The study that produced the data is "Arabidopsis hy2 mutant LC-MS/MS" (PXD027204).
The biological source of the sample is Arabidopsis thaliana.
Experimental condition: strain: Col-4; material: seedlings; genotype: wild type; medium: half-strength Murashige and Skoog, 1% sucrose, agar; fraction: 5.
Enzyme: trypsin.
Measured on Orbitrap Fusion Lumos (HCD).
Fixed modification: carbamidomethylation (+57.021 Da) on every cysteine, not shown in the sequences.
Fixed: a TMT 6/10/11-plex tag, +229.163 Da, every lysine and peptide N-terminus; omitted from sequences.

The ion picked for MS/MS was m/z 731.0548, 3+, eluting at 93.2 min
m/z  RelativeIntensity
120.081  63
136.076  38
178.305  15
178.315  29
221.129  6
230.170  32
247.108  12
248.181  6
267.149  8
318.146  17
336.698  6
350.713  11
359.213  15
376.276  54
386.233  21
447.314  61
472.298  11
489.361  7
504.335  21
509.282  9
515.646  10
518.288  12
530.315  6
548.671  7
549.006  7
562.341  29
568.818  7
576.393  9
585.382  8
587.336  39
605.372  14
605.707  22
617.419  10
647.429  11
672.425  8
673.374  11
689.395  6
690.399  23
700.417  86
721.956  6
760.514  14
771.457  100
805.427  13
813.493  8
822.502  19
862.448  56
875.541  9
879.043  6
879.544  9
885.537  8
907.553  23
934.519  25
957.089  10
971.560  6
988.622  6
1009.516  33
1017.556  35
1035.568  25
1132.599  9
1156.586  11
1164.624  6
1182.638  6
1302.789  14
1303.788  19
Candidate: AGATGLAYTFFGDQDAK (prob. 0.99)
Calculated mass: 2190.1363 Da
Backbone bonds with an ion: 13 of 16
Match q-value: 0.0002
Stretches of unproven order: A1-T4
Peaks accounted for: [(376.276, "y1"), (447.314, "y2"), (562.341, "y3"), (690.399, "y4"), (805.427, "y5"), (862.448, "y6"), (1009.516, "y7"), (1156.586, "y8"), (530.315, "b4"), (587.336, "b5"), (700.417, "b6"), (771.457, "b7"), (934.519, "b8"), (1035.568, "b9"), (1182.638, "b10"), (673.374, "y4-NH3"), (336.698, "y4-H2O²⁺"), (1017.556, "b9-H2O"), (1164.624, "b10-H2O"), (672.425, "a6"), (120.081, "imm(F)"), (136.076, "imm(Y)"), (230.170, "cleaved tag")]
Likely also present: ELLDLASIK (2+, m/z 730.46): b2 472.298, y2 489.361, y3 576.393, b3 585.382, y4 647.429, y5 760.514, b5 813.493, y6 875.541, b7 971.560, y7 988.622